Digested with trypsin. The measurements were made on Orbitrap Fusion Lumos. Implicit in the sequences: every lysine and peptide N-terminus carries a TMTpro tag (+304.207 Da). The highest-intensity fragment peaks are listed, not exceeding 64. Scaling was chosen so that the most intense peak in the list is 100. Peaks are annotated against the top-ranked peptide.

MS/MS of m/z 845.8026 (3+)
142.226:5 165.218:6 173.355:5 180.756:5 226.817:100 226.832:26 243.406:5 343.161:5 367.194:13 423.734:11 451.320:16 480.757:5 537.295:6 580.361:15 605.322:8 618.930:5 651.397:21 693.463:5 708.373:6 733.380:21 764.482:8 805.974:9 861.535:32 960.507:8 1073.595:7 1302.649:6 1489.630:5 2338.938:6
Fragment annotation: 861.535: y5 | 651.397: y3 | 733.380: b4 | 451.320: y1 | 580.361: y2 | 605.322: b3 | 960.507: b6 | 764.482: y4 | 1073.595: b7 | 1302.649: b9 | 343.161: internal NLD
Top hit: DGQQLNLDNIGTTPLAEK, 99%
Molecular formula: C97[13C]14H185N25[15N]4O37
Theoretical neutral mass: 2534.3837 Da
Mass error: +0.9 ppm
Bond coverage: 10 of 17
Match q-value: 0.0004
Observed mass: 2534.386 Da
Residues the ladder does not order: D1-Q3, L5-N6, D8-N9, I10-T13